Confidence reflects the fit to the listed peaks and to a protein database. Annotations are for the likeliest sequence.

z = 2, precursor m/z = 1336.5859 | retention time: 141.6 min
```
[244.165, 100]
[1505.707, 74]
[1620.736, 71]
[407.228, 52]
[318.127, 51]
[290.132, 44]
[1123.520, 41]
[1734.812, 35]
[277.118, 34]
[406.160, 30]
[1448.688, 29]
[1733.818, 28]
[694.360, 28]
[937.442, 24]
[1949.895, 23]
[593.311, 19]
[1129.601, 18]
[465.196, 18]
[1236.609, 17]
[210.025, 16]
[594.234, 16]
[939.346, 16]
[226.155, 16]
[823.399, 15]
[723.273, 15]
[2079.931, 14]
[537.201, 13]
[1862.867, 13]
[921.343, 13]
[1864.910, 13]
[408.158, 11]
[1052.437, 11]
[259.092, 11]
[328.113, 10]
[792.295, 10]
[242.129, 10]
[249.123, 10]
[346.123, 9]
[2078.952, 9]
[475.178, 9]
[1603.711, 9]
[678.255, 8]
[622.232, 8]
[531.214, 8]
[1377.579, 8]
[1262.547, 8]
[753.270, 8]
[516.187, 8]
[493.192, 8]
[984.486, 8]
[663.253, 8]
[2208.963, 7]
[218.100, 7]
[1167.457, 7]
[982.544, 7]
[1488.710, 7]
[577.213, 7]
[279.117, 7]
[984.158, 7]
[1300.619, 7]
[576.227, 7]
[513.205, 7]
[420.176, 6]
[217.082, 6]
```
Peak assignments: 244.17 [y2 +PK] | 407.23 [y3 +Y] | 593.31 [y4 +W] | 694.36 [y5 +T] | 823.40 [y6 +E] | 937.44 [y7 +N] | 1123.52 [y8 +W] | 1236.61 [y9 +I] | 1448.69 [y11 +PD] | 1505.71 [y12 +G] | 1620.74 [y13 +D] | 1733.82 [y14 +I] | 1862.87 [y15 +E] | 1949.90 [y16 +S] | 2078.95 [y17 +E] | 318.13 [b2 +WM] | 465.20 [b3 +F] | 594.23 [b4 +E] | 723.27 [b5 +E] | 939.35 [b7 +SE] | 1052.44 [b8 +I] | 1167.46 [b9 +D] | 226.16 [y2-H2O] | 1603.71 [y13-NH3] | 576.23 [b4-H2O] | 792.30 [b6-H2O] | 921.34 [b7-H2O] | 290.13 [a2] | 217.08 [internal ES] | 249.12 [internal FE-CO] | 259.09 [internal EE] | 277.12 [internal FE] | 279.12 [internal MF] | 328.11 [internal EES-H2O] | 346.12 [internal EES] | 406.16 [internal FEE] | 408.16 [internal MFE] | 493.19 [internal FEES] | 537.20 [internal MFEE] | 1734.81 [y14 isotope]
Best match: WMFEESEIDGPDIWNETWYPK - firm, 99%
Modified residues: none; Calculated monoisotopic mass: 2671.1577 Da; Backbone bonds with an ion: 17 of 20

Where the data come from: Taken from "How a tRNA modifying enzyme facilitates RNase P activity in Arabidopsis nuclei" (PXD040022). Sample: Nicotiana benthamiana. Conditions of this sample: material: leaves; extract: immunoprecipitation. The proteins were cleaved with trypsin. MS/MS acquired on Q Exactive.